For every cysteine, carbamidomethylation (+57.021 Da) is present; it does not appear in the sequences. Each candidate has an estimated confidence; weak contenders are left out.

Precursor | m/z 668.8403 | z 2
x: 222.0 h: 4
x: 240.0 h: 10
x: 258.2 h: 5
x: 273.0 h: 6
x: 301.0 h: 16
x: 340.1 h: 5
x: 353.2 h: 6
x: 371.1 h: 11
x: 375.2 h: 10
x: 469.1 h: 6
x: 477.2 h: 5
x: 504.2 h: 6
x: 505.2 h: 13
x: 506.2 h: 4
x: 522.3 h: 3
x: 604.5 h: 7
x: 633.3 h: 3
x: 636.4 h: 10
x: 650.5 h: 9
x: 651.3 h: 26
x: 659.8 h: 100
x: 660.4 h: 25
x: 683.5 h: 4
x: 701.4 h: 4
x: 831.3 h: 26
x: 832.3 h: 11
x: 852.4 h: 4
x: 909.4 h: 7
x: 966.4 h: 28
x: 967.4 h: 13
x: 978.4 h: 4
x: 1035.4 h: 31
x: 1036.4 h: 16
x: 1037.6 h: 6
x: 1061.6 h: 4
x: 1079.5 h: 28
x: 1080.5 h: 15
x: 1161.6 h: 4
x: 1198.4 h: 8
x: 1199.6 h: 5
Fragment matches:
ion	m/z
y_3	375.2
y_5	636.4
y_7	852.4
y_8	909.4
y_9	966.4
y_10	1079.5
y_11^2	604.5
b_3	371.1
b_7	701.4
b_2-H2O	240.0
b_3-H2O	353.2
b_8-NH3	831.3
p-H2O^2	659.8
b_8-NH3+i	832.3
y_9+i	967.4
y_10+i	1080.5
Shortlist:
- EKIGGTDFNVEK	firm, 99%
Matched intensity: 57%
Bond coverage: 7 of 11
Observed mass: 1335.666 Da
Residues whose order the peaks leave open: T6-D7, F8-N9, V10-K12

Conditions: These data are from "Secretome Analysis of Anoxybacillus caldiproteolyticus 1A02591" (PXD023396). Species of origin: Thermaerobacillus caldiproteolyticus. The digestion used trypsin. MS2 spectra: CID, acquired on LTQ Orbitrap Elite. Low-resolution MS/MS; allow 0.5 m/z on fragment masses.